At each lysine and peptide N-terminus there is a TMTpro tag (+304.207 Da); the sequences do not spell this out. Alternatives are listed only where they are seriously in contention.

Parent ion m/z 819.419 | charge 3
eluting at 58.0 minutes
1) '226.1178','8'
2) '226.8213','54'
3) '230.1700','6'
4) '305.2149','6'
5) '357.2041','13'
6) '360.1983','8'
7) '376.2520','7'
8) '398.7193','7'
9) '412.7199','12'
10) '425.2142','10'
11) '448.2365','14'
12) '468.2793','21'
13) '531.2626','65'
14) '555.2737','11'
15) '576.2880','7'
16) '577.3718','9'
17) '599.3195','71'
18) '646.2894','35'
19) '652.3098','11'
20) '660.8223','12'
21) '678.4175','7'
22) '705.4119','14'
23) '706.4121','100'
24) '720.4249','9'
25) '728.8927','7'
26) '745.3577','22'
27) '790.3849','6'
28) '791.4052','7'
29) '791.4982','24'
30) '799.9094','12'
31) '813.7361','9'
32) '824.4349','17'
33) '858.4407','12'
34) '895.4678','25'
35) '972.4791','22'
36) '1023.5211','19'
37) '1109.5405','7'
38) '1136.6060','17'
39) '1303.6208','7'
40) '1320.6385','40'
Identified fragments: 226.12 internal PQ; 305.21 tag ion; 360.20 y4; 425.21 internal PQAQ; 468.28 b1; 531.26 y6; 555.27 y11 2+; 576.29 internal PNHNI; 599.32 b2; 646.29 y7; 652.31 y13-NH3 2+; 660.82 y13 2+; 745.36 y8; 799.91 b11 2+; 813.74 p-NH3 3+; 824.43 b4; 858.44 y9; 895.47 b5; 972.48 y10; 1023.52 b6; 1109.54 y11; 1136.61 b7; 1303.62 y13-NH3; 1320.64 y13
Peptide call: YMPQAQLPNHNIVN[Deamidated]GNGAGR
Estimated confidence: high, 95%
PTMs: deamidation on N14
Chemical formula: C99[13C]7H167N31[15N]2O32S
Calculated mass: 2455.2351 Da
Intensity explained: 61%
Protein match: Cell division protein DivIVA homologue (Bd0464, Q6MQK2)
Location: 149-168
Organism: Bdellovibrio bacteriovorus
Precursor neutral mass: 2455.235 Da
Residues the ladder does not order: P3-Q4, P8-N9, G15-N16, G17-R20

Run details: The protein sample was treated with trypsin for digestion. The instrument used was Orbitrap Fusion Lumos.